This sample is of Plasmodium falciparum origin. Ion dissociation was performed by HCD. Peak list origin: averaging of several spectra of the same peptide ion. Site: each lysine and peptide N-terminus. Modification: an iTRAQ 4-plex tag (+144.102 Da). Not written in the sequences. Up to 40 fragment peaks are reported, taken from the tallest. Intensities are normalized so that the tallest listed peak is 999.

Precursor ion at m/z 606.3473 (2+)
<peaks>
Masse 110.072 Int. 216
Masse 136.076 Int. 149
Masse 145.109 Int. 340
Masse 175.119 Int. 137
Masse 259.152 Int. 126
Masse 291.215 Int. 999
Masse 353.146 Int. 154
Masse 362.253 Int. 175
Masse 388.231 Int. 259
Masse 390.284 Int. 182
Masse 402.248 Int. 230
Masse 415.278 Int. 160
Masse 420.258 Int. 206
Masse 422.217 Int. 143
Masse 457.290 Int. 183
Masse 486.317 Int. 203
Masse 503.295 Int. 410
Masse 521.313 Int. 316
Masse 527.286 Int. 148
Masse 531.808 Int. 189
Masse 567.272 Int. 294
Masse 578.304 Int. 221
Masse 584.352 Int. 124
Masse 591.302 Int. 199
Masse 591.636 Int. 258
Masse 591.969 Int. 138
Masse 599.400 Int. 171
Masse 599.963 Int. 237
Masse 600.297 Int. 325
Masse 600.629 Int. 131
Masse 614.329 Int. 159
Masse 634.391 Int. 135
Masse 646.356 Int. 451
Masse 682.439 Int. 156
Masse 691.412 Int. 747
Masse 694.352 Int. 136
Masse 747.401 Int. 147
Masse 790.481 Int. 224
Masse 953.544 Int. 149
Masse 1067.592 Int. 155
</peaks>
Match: NYVGLTEK (prob. 99%)
Mods: only the fixed ones | Calculated mass: 1210.6801 Da | Bond coverage: 5 of 7
Explained peaks: 291.215 (y1); 420.258 (y2); 634.391 (y4); 790.481 (y6); 953.544 (y7); 259.152 (b1); 422.217 (b2); 578.304 (b4); 402.248 (y2-H2O); 503.295 (y3-H2O); 136.076 (imm(Y)); 145.109 (cleaved tag)